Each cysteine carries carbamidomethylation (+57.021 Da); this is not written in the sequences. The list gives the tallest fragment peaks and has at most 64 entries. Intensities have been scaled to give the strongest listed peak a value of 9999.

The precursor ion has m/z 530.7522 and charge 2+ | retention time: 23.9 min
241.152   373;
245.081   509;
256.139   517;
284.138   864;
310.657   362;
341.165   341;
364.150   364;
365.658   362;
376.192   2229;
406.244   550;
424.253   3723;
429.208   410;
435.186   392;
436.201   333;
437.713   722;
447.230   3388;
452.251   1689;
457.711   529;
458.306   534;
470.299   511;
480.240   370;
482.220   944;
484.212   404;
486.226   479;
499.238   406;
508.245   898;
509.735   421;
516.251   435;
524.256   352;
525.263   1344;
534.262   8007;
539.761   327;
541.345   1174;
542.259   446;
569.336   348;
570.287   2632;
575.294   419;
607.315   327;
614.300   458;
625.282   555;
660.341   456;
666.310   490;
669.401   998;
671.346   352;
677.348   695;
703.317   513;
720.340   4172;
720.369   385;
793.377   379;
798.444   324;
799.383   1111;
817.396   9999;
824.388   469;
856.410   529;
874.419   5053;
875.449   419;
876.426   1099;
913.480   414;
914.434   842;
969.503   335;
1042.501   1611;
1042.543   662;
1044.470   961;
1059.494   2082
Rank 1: WGPWSAGGSR
Probability correct: 99%
Chemical formula: C48H65N15O13
Precursor mass error: +1.1 ppm
Share of listed intensity explained: 51%
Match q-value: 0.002
Source protein: Unconventional myosin-Ie (Myo1e, E9Q634)
Observed mass: 1059.490 Da
Order not fixed by the main ion series: G7-R10
Assigned peaks: 817.40 = y8 | 534.26 = y6 | 874.42 = y9 | 720.34 = y7 | 447.23 = y5 | 376.19 = y4 | 799.38 = y8-H2O | 284.14 = internal PW | 437.71 = y9²⁺ | 856.41 = y9-H2O | 703.32 = y7-NH3 | 516.25 = y6-H2O | 341.17 = b3

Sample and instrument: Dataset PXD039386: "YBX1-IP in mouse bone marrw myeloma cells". Biological source: Mus musculus. Sample conditions: material: bone marrow myeloma cells; treatment: immunoprecipitation with anti-YBX1 antibody; extract: YBX1 immunoprecipitate, in-gel trypsin digest. The protease used was trypsin. Fragmentation: CID; instrument: Q Exactive HF.